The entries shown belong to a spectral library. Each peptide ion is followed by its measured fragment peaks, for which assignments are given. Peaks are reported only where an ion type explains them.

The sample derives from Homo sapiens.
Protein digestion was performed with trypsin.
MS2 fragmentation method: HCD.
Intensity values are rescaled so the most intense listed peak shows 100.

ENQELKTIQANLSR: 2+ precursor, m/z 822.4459
<peaks>
157.11  1 "y(1)-H2O"
175.12  8 "y(1)"
226.08  12 "b(2)-H2O"
243.11  7 "int NQ"
244.09  3 "b(2)"
258.11  10 "int QE"
262.15  3 "y(2)"
354.14  19 "b(3)-H2O"
355.13  2 "b(3)-NH3"
371.19  7 "int QEL"
372.15  14 "b(3)"
375.24  7 "y(3)"
473.20  2 "a(4)"
483.19  20 "b(4)-H2O"
484.17  9 "b(4)-NH3"
489.28  10 "y(4)"
501.20  23 "b(4)"
515.81  8 "y(9)++"
560.32  15 "y(5)"
572.35  3 "y(10)++"
586.28  3 "a(5)"
596.27  2 "b(5)-H2O"
597.25  4 "b(5)-NH3"
614.28  8 "b(5)"
636.87  7 "y(11)++"
671.35  2 "y(6)-NH3"
688.38  31 "y(6)"
691.90  11 "y(12)-H2O++"
692.39  12 "y(12)-NH3++"
700.90  15 "y(12)++"
757.92  14 "y(13)++"
801.46  30 "y(7)"
813.44  100 "p-H2O++"
825.41  7 "b(7)-H2O"
843.43  7 "b(7)"
902.51  84 "y(8)"
938.50  3 "b(8)-H2O"
956.51  3 "b(8)"
1030.61  60 "y(9)"
1084.58  3 "b(9)"
1143.69  28 "y(10)"
1272.73  17 "y(11)"
</peaks>
Probability: 0.99